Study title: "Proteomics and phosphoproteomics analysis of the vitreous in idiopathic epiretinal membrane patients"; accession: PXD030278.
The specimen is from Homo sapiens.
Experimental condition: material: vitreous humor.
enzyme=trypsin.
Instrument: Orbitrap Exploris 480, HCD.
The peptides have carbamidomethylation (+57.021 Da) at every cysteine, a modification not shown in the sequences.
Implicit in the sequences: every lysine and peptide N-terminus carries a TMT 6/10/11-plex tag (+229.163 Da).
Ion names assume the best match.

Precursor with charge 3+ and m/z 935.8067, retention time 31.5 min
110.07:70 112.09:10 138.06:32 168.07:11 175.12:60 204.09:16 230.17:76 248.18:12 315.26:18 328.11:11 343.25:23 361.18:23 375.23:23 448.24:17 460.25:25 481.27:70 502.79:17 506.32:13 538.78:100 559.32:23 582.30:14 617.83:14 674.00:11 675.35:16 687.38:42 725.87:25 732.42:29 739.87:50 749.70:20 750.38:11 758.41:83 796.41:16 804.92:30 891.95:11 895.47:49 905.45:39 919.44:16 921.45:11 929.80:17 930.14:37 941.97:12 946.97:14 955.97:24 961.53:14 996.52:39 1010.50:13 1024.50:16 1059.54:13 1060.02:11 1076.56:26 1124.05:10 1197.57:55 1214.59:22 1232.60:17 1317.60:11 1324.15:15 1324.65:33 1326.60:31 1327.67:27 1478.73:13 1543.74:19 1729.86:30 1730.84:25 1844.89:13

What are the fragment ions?
y1	175.12
y3	361.18
y4	460.25
y5	559.32
y6	687.38
y7	758.41
y8	895.47
y8++	448.24
y9	996.52
y10	1214.59
y11	1327.67
y13	1543.74
y15	1729.86
y16	1844.89
b1	343.25
b2	506.32
b4++	375.23
b6	961.53
b6++	481.27
b7	1076.56
b7++	538.78
b8++	582.30
b10++	675.35
b11	1478.73
b11++	739.87
b12++	796.41
b13++	905.45
b14++	955.97
b15++	1024.50
b16++	1060.02
b17++	1124.05
y10-NH3	1197.57
b4-NH3	732.42
b14-H2O++	946.97
a1	315.26
prec-H2O+++	929.80
prec-NH3+++	930.14
int(PDD)	328.11
Imm-H	110.07
Imm-R-NH3	112.09
intact tag	230.17

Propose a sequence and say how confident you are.
IYSRPDDSVSELW(+31.99)THAQVVGER
Certainty: 90%